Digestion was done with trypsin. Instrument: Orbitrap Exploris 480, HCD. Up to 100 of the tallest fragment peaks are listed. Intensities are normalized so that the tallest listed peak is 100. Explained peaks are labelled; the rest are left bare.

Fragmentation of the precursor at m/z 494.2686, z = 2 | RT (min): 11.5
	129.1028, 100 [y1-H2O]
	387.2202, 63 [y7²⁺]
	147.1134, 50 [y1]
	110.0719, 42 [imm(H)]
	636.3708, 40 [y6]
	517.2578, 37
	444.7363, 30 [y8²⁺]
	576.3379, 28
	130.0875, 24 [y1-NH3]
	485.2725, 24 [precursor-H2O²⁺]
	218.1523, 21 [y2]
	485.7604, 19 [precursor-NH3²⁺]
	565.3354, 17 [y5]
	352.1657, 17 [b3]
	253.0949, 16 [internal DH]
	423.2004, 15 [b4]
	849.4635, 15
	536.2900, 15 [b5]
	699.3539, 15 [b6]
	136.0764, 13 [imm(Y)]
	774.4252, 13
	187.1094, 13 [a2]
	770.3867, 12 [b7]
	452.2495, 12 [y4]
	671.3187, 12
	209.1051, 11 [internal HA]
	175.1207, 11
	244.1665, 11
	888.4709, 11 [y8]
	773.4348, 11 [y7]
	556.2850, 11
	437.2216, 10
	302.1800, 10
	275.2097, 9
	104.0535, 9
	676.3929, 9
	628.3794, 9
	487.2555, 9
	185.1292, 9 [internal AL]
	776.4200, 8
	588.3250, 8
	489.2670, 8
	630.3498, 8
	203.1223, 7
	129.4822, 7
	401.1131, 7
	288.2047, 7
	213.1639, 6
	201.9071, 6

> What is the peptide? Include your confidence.
* VDHALYAAK - near certain, 99%